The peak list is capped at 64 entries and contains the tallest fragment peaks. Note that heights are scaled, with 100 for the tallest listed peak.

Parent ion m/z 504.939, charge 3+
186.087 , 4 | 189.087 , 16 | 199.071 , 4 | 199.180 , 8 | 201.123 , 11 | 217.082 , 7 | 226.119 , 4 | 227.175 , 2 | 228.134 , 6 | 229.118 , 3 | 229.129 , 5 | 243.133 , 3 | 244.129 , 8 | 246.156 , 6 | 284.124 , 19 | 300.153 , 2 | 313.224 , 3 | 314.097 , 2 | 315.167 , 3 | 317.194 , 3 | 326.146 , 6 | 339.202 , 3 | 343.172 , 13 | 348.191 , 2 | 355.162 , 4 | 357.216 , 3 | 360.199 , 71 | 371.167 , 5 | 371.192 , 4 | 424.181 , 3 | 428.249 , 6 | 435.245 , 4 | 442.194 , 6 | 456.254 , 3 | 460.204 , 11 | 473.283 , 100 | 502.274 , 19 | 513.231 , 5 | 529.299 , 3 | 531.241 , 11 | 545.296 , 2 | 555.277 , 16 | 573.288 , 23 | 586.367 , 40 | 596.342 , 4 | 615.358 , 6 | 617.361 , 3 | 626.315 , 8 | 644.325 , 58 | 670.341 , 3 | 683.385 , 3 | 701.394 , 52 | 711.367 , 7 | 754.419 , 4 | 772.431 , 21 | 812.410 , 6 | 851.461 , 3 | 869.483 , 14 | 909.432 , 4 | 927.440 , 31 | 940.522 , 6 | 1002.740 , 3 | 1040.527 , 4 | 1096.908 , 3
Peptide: DTDKIAPADLINAR
Posterior probability: 0.99
Alternative assignments: none
Modifications: none; Calculated monoisotopic mass: 1511.7944 Da; Intensity explained: 86%; Bonds covered: 10 of 13
Fragment matches: 246.156 = y2, 360.199 = y3, 473.283 = y4, 586.367 = y5, 701.394 = y6, 772.431 = y7, 869.483 = y8, 435.245 = y8(2+), 940.522 = y9, 217.082 = b2, 460.204 = b4, 573.288 = b5, 644.325 = b6, 371.192 = b7(2+), 812.410 = b8, 927.440 = b9, 1040.527 = b10, 229.129 = y2-NH3, 343.172 = y3-NH3, 456.254 = y4-NH3, 683.385 = y6-H2O, 754.419 = y7-H2O, 199.071 = b2-H2O, 314.097 = b3-H2O, 442.194 = b4-H2O, 555.277 = b5-H2O, 626.315 = b6-H2O, 909.432 = b9-H2O, 189.087 = a2, 545.296 = a5, 186.087 = int. NA, 199.180 = int. LI-CO, 201.123 = int. DL-CO, 227.175 = int. LI, 228.134 = int. IN, 229.118 = int. DL, 244.129 = int. DK, 284.124 = int. PAD, 300.153 = int. ADL, 313.224 = int. KIA, 355.162 = int. APAD, 357.216 = int. DKI, 428.249 = int. DKIA

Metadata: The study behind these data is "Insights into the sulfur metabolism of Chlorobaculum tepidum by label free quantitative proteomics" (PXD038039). The sample under study is from Chlorobaculum tepidum TLS. The sample: material: whole cell lysate; time: 40 hours post incubation. Proteins were proteolysed with trypsin. Ion dissociation was performed by HCD.